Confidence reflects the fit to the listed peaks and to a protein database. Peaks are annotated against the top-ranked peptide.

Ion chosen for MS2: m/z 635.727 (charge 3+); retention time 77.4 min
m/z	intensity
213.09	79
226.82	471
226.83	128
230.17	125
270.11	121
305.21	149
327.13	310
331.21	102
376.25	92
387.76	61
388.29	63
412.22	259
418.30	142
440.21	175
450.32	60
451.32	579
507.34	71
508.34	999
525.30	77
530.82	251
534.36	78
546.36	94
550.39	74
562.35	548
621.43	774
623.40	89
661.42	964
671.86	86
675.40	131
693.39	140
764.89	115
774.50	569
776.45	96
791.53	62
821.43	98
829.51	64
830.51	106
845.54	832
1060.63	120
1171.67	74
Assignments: 451.32 y1+ +K(+304.21); 508.34 y2+ +G; 621.43 y3+ +L; 791.53 y5+ +GI; 1060.63 y8+ +PDG; 530.82 y8++; 562.35 b3+ +(+304.21)-TGV; 661.42 b4+ +V; 774.50 b5+ +L; 845.54 b6+ +A; 1171.67 b10+; 387.76 y5-NH3++; 534.36 a3+; 213.09 internal PD; 270.11 internal PDG; 327.13 internal PDGG; 440.21 internal PDGGI; 305.21 intact tag
Possible sequences:
1. (+304.21)-TGVVLAPDGGILGK(+304.21), probability 0.99
Mods: a TMTpro tag on the N-terminus and a TMTpro tag on K14
Calculated mass: 1904.1592 Da
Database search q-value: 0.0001
Stretches of unproven order: T1-V3, P7-G9

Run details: Digestion enzyme: trypsin. The mass spectrometer was Orbitrap Fusion Lumos.